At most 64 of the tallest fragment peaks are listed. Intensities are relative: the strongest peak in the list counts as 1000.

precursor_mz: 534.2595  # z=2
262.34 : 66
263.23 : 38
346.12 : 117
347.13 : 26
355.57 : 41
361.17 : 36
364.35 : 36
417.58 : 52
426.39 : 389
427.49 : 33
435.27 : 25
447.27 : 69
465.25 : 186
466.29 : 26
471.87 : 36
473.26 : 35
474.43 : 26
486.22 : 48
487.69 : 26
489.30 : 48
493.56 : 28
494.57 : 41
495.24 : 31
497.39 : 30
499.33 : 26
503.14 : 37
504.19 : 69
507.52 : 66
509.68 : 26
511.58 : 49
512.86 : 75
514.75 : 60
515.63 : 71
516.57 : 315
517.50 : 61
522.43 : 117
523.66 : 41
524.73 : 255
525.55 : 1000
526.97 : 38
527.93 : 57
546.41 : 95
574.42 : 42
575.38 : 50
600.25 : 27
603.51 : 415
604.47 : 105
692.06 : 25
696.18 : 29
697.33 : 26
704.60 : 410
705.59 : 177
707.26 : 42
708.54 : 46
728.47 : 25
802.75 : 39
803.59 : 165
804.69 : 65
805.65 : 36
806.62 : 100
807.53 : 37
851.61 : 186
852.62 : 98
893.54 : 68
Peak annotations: 262.34 y2, 546.41 y5, 603.51 y6, 704.60 y7, 851.61 y8, 426.39 y8++, 364.35 b3, 465.25 b4, 522.43 b5, 806.62 b8, 893.54 b9, 447.27 b4-H2O, 525.55 prec-H2O++, 466.29 b4 isotope, 604.47 y6 isotope, 705.59 y7 isotope, 807.53 b8 isotope, 852.62 y8 isotope
Candidates, best first:
- DTFTGGQVSR, very strong
Modifications: none
Chemical formula: C44H70N14O17
Error: +0.1 ppm
Bond coverage: 6 of 9
Precursor neutral mass: 1066.504 Da

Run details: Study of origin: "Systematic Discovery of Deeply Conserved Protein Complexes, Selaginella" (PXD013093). Origin (species): Selaginella moellendorffii. Recorded for this sample: run type: fraction series; material: green tissue; extract: native protein extract, size exclusion chromatography; fraction: SEC fraction 03. The digestion used trypsin. Acquired on Orbitrap Fusion Lumos. Low-resolution MS/MS; allow 0.5 m/z on fragment masses.